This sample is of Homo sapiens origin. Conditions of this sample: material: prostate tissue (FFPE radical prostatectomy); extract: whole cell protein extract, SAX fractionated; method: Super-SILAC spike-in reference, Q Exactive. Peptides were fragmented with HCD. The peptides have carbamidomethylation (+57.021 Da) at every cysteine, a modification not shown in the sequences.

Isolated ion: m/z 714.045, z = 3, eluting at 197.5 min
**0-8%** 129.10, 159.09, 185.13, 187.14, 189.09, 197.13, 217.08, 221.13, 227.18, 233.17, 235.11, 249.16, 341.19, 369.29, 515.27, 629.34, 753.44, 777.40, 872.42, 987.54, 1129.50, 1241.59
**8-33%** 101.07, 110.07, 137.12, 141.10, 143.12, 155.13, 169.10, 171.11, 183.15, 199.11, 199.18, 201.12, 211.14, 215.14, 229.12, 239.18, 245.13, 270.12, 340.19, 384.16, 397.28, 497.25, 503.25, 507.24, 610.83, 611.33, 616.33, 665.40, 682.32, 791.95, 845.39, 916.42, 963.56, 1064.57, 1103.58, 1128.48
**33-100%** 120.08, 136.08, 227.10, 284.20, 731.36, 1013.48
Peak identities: 101.07 Q immonium | 110.07 H immonium | 136.08 Y immonium | 141.10 int PA-CO | 143.12 a2+ | 169.10 int PA | 171.11 b2+ | 183.15 int LP-CO | 199.11 int PE-CO | 199.18 int II-CO | 201.12 int LD-CO | 211.14 int LP | 227.10 int PE | 227.18 int II | 229.12 int LD | 235.11 int AY | 270.12 y2+ | 284.20 b3+ | 340.19 int LPE | 369.29 a4+ | 384.16 y3+ | 397.28 b4+ | 497.25 y4+ | 503.25 int PELY | 507.24 y9++ | 616.33 int PELYL | 682.32 y6+ | 731.36 int PELYLD | 845.39 y7+ | 872.42 y15++ | 916.42 y8+ | 1013.48 y9+ | 1241.59 y11+
Best hit: GIILPELYLDPAYGQINHN
How sure: very strong
PTMs: none
Matched intensity: 66%
Cleavages seen: 11 of 18
From protein: Carnitine O-palmitoyltransferase 2, mitochondrial (CPT2, P23786)
Measured neutral mass: 2139.113 Da
Order taken from the database: G1-I2, P5-Y8, L9-D10, G14-Q15, H18-N19